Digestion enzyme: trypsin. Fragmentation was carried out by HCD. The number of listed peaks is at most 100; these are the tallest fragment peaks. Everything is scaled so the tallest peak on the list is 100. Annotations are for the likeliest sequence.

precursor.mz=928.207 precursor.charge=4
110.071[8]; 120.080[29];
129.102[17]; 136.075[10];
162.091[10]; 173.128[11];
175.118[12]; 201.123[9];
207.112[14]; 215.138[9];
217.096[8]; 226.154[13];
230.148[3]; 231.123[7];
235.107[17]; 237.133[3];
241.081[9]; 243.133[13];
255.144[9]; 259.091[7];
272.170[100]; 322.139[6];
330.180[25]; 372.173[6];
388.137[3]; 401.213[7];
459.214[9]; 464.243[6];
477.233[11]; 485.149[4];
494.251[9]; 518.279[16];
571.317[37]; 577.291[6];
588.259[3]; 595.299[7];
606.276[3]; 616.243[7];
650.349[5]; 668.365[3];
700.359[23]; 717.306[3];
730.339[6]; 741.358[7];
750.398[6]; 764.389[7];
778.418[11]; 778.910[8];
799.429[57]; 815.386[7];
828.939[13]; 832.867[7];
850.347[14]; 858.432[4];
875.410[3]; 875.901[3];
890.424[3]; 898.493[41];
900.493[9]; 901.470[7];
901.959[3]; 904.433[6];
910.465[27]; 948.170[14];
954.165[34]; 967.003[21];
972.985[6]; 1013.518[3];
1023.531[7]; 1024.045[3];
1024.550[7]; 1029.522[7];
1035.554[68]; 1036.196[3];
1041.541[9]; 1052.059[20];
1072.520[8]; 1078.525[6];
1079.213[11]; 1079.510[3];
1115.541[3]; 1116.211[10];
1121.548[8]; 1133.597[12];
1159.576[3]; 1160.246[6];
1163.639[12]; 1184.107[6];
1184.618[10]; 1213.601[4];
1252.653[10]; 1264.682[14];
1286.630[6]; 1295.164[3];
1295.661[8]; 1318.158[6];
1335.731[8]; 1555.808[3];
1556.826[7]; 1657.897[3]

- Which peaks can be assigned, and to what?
  175.118 y1 +R, 272.170 y2 +P, 401.213 y3 +E, 571.317 y5 +GL, 700.359 y6 +E, 799.429 y7 +V, 898.493 y8 +V, 1035.554 y9 +H, 518.279 y9^2+, 1163.639 y10 +K, 1264.682 y11 +T, 1335.731 y12 +A, 668.365 y12^2+, 1555.808 y14 +GY, 778.418 y14^2+, 828.939 y15^2+ +T, 910.465 y16^2+ +Y, 967.003 y17^2+ +I, 1023.531 y18^2+ +I, 1052.059 y19^2+ +G, 1133.597 y20^2+ +Y, 1184.107 y21^2+ +T, 1252.653 y22^2+ +H, 1318.158 y23^2+ +M, 954.165 y25^3+ +PK, 1078.525 y28^3+ +EED, 1121.548 y29^3+ +E, 235.107 b2 +FS, 477.233 b4 +IE, 606.276 b5 +E, 850.347 b7 +ED, 832.867 b14^2+, 255.144 y2-NH3, 901.470 y16-H2O^2+, 901.959 y16-NH3^2+, 217.096 b2-H2O, 330.180 b3-H2O, 459.214 b4-H2O, 588.259 b5-H2O, 717.306 b6-H2O, 207.112 a2, 173.128 int(SI-CO), 201.123 int(SI), 215.138 int(IE-CO), 226.154 int(PK), 230.148 int(TK), 237.133 int(HV), 241.081 int(EE-H2O), 243.133 int(IE), 259.091 int(EE), 322.139 int(TYG), 372.173 int(IEE), 494.251 int(PKMH), 595.299 int(PKMHT), 110.071 immonium H, 120.080 immonium F, 136.075 immonium Y, 1184.618 y21^2+ 13C

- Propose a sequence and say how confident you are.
  FSIEEEDPKMHTYGIIYTGYATKHVVEGLEPR
Match confidence: 99%

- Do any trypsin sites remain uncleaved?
  2 missed: after K9 and K23.